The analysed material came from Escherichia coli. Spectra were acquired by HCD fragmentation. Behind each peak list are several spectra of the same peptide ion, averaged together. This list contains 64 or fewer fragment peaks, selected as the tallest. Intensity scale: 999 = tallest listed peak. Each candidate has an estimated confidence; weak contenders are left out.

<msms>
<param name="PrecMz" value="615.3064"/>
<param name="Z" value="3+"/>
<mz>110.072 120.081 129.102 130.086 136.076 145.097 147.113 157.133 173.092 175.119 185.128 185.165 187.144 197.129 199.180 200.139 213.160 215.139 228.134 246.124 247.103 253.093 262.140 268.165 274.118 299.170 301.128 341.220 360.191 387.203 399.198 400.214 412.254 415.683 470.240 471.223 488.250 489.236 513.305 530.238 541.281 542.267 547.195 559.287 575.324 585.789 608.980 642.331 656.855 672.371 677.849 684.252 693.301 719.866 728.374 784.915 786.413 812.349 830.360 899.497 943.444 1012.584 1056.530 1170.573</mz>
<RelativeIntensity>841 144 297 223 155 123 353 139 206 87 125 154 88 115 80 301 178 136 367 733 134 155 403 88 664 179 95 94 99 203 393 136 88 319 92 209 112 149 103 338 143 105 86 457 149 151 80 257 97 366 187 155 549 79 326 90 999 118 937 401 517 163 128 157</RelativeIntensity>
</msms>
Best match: Q[-17.0265]YITALN[+0.9840]IIHYMHDK
Match confidence: 99%
Could also be: nothing close
PTMs: cyclisation to pyroglutamate on Q1 and deamidation on N7 | Formula: C85H126N20O24S | Calculated monoisotopic mass: 1842.8975 Da | Share of listed intensity explained: 40% | Species: Escherichia coli | Stretches of unproven order: Q1-T4, A5-N7
Fragment annotation: y1 +K 147.113, y2 +D 262.140, y3 +H 399.198, y4 +M 530.238, y5 +Y 693.301, y6 +H 830.360, y6 2+ 415.683, y7 +I 943.444, y8 +I 1056.530, b4 489.236, y1-H2O 129.102, y1-NH3 130.086, y6-H2O 812.349, y12-H2O 2+ 719.866, b4-H2O 471.223, a3 360.191, int YMHD 547.195, imm. H 110.072, imm. Y 136.076